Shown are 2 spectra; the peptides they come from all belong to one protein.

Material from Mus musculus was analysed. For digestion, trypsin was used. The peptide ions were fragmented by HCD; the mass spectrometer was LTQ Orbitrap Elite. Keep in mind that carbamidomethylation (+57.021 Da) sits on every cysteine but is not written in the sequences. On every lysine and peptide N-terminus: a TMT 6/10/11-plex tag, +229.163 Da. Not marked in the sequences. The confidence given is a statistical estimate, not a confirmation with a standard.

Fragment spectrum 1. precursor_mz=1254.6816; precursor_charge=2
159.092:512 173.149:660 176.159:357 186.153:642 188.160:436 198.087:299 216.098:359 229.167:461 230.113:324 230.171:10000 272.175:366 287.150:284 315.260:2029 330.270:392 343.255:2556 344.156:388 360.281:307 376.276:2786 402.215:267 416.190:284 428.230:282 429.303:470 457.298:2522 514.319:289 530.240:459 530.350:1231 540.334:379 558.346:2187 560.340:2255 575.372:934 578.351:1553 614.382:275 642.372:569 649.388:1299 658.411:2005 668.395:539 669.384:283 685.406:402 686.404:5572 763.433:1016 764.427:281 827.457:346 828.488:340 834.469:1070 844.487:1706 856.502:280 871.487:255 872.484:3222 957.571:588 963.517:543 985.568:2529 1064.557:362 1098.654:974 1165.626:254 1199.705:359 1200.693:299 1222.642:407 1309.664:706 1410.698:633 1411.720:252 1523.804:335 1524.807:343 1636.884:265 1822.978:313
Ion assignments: y_1 (376.28); y_2 (578.35); y_3 (649.39); y_4 (763.43); y_5 (834.47); y_6 (963.52); y_7 (1064.56); y_10 (1309.66); y_11 (1410.70); y_12 (1523.80); y_13 (1636.88); b_1 (343.26); b_2 (457.30); b_3 (558.35); b_4 (686.40); b_5 (872.48); b_6 (985.57); b_7 (1098.65); b_8 (1199.71); y_2-H2O (560.34); b_3-H2O (540.33); b_4-H2O (668.40); b_4-NH3 (669.38); a_1 (315.26); a_2 (429.30); a_3 (530.35); a_4 (658.41); a_5 (844.49); a_6 (957.57); internal NT-H2O (198.09); internal NT (216.10); internal TQ (230.11); internal NTQ (344.16); internal QWL (428.23); internal NTQW (530.24); Imm-W (159.09); intact tag (230.17); y_12 isotope (1524.81)
Sequences that fit: {"INTQWLLTSGTTEANAW(ox)K": 0.90}

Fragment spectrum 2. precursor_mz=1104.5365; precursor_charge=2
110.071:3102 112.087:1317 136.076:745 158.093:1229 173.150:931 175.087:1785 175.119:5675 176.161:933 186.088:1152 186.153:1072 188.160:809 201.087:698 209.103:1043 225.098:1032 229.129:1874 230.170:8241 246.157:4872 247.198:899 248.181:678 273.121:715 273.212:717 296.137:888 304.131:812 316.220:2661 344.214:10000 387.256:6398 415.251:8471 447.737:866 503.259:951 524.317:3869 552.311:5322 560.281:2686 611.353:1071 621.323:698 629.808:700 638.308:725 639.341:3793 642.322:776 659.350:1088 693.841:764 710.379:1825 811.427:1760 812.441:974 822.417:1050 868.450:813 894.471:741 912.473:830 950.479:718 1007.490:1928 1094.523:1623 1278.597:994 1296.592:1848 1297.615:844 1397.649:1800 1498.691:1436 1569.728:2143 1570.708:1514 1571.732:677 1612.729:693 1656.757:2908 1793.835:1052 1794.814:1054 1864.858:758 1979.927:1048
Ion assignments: y_1 (175.12); y_2 (246.16); y_5 (503.26); y_6 (560.28); y_7 (659.35); y_8 (822.42); y_9 (950.48); y_10 (1007.49); y_11 (1094.52); y_12 (1296.59); y_13 (1397.65); y_14 (1498.69); y_15 (1569.73); y_16 (1656.76); y_17 (1793.84); y_18 (1864.86); b_1 (344.21); b_2 (415.25); b_3 (552.31); b_4 (639.34); b_5 (710.38); b_6 (811.43); b_7 (912.47); b_10²⁺ (629.81); b_11²⁺ (693.84); y_1-NH3 (158.09); y_2-NH3 (229.13); y_7-NH3 (642.32); y_12-H2O (1278.60); b_4-H2O (621.32); b_7-H2O (894.47); a_1 (316.22); a_2 (387.26); a_3 (524.32); internal GQ (186.09); internal AE (201.09); internal AH (209.10); internal HS (225.10); internal SGQ (273.12); internal AHS (296.14); internal TW(ox) (304.13); Imm-H (110.07); Imm-R-NH3 (112.09); Imm-Y (136.08); intact tag (230.17)
Sequences that fit: {"NAHSATTW(ox)SGQYVGGAEAR": 0.90}

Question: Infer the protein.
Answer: Streptavidin (P22629, Streptomyces avidinii).

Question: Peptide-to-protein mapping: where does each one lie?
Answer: NAHSATTWSGQYVGGAEAR (109-127), INTQWLLTSGTTEANAWK (128-145).

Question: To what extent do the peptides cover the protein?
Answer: 37 of 183 residues; coverage 20%.